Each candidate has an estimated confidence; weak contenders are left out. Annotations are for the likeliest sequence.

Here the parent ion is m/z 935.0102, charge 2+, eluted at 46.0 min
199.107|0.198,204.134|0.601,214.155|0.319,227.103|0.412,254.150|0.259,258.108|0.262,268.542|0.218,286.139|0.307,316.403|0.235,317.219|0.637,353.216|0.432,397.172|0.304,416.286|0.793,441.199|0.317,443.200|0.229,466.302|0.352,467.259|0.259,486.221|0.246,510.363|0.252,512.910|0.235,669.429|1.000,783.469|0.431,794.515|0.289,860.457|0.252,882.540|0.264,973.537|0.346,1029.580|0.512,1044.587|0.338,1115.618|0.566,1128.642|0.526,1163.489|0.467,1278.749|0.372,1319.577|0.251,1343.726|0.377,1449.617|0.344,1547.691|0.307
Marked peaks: 204.13 -> y2 +GK | 317.22 -> y3 +I | 416.29 -> y4 +V | 669.43 -> y7 +PGV | 783.47 -> y8 +N | 882.54 -> y9 +V | 1029.58 -> y10 +M[Oxidation] | 1128.64 -> y11 +V | 1278.75 -> y13-CH4SO | 254.15 -> int(PGV) | 258.11 -> int(AEG) | 286.14 -> int(GLD) | 353.22 -> int(PGVV) | 466.30 -> int(PGVVI)
Assignment: GVAEGLDVVM[Oxidation]VNPGVVIGK
Probability: 0.90
Molecular formula: C82H141N21O26S | Monoisotopic mass: 1868.0077 Da | Intensity explained: 50% | Bonds covered: 8 of 18 | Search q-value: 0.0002 | Protein: Dihydroflavonol 4-reductase family (CT1931, Q8KB60) | Residues: 164-182 | Neutral mass: 1868.006 Da | Order taken from the database: G1-V8, P13-V15, G18-K19

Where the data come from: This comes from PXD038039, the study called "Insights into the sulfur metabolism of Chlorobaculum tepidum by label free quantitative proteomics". Sample source (organism): Chlorobaculum tepidum TLS. Experimental condition: material: extracellular sulfur globules; time: 20 hours post incubation. Digestion: trypsin. MS2 fragmentation method: HCD.